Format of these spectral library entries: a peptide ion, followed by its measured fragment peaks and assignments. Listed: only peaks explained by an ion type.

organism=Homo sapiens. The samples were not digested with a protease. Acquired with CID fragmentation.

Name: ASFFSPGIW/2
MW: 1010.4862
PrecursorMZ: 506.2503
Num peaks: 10
205.097 10 y(1)+
425.218 11 a(4)+
453.212 64 b(4)+
472.254 37 y(4)+
522.235 6 b(5)-H2O+
540.245 30 b(5)+
559.286 100 y(5)+
706.357 2 y(6)+
789.394 7 b(8)-H2O+
807.402 26 b(8)+
Confidence: high

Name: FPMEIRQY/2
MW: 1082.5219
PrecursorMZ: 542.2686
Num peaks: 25
182.081 4 y(1)+
201.105 2 internal-PM-CO
217.133 8 a(2)+
229.100 3 internal-PM
245.128 9 b(2)+
261.089 2 internal-ME
292.129 3 y(2)-H2O+
293.113 3 y(2)-NH3+
358.157 3 b(3)-H2O+
376.167 2 b(3)+
420.207 8 y(6)++
451.731 10 b(7)++
459.729 3 y(7)-H2O++
460.222 3 y(7)-NH3++
466.240 16 y(3)+
468.734 100 y(7)++
477.217 2 a(4)+
505.211 11 b(4)+
579.325 28 y(4)+
590.304 2 a(5)+
618.297 4 b(5)+
708.367 36 y(5)+
774.396 6 b(6)+
839.408 60 y(6)+
936.461 9 y(7)+
Confidence: high